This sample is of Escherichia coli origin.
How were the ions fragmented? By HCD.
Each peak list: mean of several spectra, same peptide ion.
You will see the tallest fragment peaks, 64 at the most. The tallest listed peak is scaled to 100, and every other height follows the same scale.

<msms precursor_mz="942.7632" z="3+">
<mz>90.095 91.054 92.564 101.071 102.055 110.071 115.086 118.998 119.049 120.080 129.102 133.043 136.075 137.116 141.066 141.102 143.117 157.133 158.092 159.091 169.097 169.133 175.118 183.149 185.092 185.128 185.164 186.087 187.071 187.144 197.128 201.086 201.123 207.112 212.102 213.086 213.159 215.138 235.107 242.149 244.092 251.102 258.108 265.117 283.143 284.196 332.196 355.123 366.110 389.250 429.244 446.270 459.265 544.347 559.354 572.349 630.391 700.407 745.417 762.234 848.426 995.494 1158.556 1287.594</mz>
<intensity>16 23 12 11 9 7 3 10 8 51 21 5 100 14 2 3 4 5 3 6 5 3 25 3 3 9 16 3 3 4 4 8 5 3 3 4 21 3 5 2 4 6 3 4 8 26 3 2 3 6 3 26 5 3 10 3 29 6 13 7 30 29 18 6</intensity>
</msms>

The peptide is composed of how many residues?
25 amino acid residues.

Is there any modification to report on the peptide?
Yes, report carbamidomethylation on C7.

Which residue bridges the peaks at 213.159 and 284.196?
The match is alanine (A): gap 71.037, residue mass 71.037.

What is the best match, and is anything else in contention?
LVALFGC[Carbamidomethyl]GDQEDYAEYFCDALGTIR, high, 99%

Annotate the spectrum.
{"136.075": "immonium Y", "120.080": "immonium F", "848.426": "y8", "630.391": "y6", "995.494": "y9", "446.270": "y4", "284.196": "b3", "175.118": "y1", "213.159": "b2", "1158.556": "y10", "185.164": "a2", "745.417": "y7", "101.071": "immonium Q", "559.354": "y5", "185.128": "int. AL", "102.055": "immonium E", "201.086": "int. AE", "389.250": "y3", "1287.594": "y11", "157.133": "int. AL-CO", "235.107": "int. YA", "133.043": "immonium C(cam)", "197.128": "int. TI-H2O", "187.144": "int. TI-CO", "244.092": "int. DQ", "207.112": "int. YA-CO", "366.110": "int. FCD", "215.138": "int. TI", "258.108": "int. QE", "332.196": "int. ALF", "158.092": "y1-NH3", "544.347": "b5", "429.244": "y4-NH3", "187.071": "int. DA", "242.149": "int. ALG"}

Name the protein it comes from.
Flavodoxin 1 (fldA, P61949), residues 82 to 106.

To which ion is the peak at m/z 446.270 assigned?
The peak at m/z 446.270 comes from y4, that is, the last 4 residues (GTIR), charge 1+.

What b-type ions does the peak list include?
b2, b3 and b5.